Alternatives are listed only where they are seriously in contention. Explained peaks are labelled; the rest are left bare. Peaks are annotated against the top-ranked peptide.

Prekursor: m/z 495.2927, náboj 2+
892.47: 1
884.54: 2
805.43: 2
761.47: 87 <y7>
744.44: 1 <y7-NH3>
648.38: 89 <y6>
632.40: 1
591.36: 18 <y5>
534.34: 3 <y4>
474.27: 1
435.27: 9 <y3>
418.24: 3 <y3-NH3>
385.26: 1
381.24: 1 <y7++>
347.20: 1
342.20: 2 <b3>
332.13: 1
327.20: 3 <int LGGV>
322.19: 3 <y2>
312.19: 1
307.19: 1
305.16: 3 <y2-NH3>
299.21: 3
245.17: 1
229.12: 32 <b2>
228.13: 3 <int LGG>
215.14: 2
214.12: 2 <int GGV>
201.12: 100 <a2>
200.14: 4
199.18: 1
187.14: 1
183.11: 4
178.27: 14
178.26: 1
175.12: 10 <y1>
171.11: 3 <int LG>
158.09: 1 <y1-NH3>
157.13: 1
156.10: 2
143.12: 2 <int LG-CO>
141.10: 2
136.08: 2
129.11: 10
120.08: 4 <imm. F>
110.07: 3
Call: N[Deamidated]ILGGVIFR
Confidence in the match: 98%
Molecular formula: C46H76N12O12
Share of listed intensity explained: 86%
Order taken from the database: N1-I2

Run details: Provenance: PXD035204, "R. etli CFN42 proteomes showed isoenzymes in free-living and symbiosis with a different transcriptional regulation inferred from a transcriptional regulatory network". Sample: Rhizobium etli CFN 42. Experimental condition: strain: CFN42; material: free-living cells; setting: free-living culture; time: 6 h growth; medium: minimal medium with ammonium chloride and succinate. Proteins were cut into peptides with trypsin. Instrument = LTQ; fragmentation = HCD.